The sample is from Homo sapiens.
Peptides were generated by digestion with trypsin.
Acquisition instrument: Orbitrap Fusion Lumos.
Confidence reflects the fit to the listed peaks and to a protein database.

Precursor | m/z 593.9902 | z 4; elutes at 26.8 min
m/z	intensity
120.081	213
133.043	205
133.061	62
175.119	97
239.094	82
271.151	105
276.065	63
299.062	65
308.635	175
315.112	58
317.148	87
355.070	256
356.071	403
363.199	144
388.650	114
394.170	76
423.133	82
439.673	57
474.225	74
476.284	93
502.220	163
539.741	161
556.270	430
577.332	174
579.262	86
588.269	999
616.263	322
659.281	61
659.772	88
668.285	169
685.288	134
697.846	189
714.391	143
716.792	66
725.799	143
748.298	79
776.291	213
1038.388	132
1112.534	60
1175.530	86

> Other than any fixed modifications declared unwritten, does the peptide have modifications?
Yes, report carbamidomethylation on C3, carbamidomethylation on C6, carbamidomethylation on C9, carbamidomethylation on C12 and oxidation on M13.

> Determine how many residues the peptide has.
Number of residues: 19.

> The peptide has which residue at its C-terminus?
R, that is, arginine.

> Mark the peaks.
y10²⁺ 588.269 | y10-CH4SO²⁺ 556.270 | b5 616.263 | b6 776.291 | immonium F 120.081 | immonium C(cam) 133.043 | b5²⁺ 308.635 | y5 577.332 | y11²⁺ 668.285 | b4 502.220 | y9²⁺ 539.741 | y3 363.199 | y12²⁺ 725.799 | y6 714.391 | b8 1038.388 | b6²⁺ 388.650 | b2 271.151 | y1 175.119 | y4 476.284 | y11-NH3²⁺ 659.772 | y10 1175.530 | y10-H2O²⁺ 579.262 | int C[Carbamidomethyl]FD 423.133 | a6 748.298 | a4 474.225 | y12-H2O²⁺ 716.792 | int DC[Carbamidomethyl] 276.065 | y11-H2O²⁺ 659.281 | int C[Carbamidomethyl]PG 315.112

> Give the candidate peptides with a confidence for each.
NRC[Carbamidomethyl]ANC[Carbamidomethyl]FDC[Carbamidomethyl]PGC[Carbamidomethyl]M[Oxidation]HTLSTR (almost certain)

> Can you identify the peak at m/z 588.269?
You are looking at y10²⁺ at m/z 588.269, which corresponds to the last 10 residues (PGCMHTLSTR), charge 2+.

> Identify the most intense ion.
You are looking at y10²⁺ at m/z 588.269, which corresponds to the last 10 residues (PGCMHTLSTR), charge 2+.

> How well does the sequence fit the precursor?
The calculated m/z is 593.9907, so the error is -0.8 ppm.